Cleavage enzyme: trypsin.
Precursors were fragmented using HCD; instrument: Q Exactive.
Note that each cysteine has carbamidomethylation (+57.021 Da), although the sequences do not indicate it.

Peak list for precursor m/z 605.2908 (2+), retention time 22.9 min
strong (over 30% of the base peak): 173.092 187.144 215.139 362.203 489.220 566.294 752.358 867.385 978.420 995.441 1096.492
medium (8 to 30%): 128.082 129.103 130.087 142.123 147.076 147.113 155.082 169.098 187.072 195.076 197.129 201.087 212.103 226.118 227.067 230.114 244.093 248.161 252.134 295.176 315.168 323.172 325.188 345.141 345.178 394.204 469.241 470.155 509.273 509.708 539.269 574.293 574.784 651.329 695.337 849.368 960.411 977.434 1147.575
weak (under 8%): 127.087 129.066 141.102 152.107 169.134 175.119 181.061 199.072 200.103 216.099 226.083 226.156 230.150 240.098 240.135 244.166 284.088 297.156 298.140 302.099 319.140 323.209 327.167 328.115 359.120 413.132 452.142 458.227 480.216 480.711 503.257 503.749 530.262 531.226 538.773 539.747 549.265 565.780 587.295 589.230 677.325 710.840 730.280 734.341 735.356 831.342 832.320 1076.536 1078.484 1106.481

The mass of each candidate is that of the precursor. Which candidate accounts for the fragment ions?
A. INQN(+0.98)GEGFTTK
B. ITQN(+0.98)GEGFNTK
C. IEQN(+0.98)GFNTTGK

ITQN(+0.98)GEGFNTK (B). The number of matched b and y ions is 3 for A, 12 for B and 2 for C.

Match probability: 99%
Assigned peaks:
- 129.103: y(1)-H2O
- 130.087: y(1)-NH3
- 147.113: y(1)
- 187.072: int. GE
- 187.144: a(2)
- 197.129: b(2)-H2O
- 212.103: int. TQ-H2O
- 215.139: b(2)
- 216.099: int. NT
- 230.114: int. TQ
- 230.150: y(2)-H2O
- 244.093: int. QN(+0.98)
- 248.161: y(2)
- 284.088: int. N(+0.98)GE-H2O
- 302.099: int. N(+0.98)GE
- 319.140: int. GFN
- 325.188: b(3)-H2O
- 345.141: int. TQN(+0.98)
- 345.178: y(3)-NH3
- 359.120: int. N(+0.98)GEG
- 362.203: y(3)
- 458.227: b(4)
- 489.220: y(9)-H2O 2+
- 509.273: y(4)
- 539.747: y(10)-H2O 2+
- 549.265: y(5)-NH3
- 566.294: y(5)
- 677.325: y(6)-H2O
- 695.337: y(6)
- 734.341: y(7)-H2O
- 752.358: y(7)
- 849.368: y(8)-H2O
- 867.385: y(8)
- 977.434: y(9)-H2O
- 978.420: y(9)-NH3
- 995.441: y(9)
- 1078.484: y(10)-H2O
- 1096.492: y(10)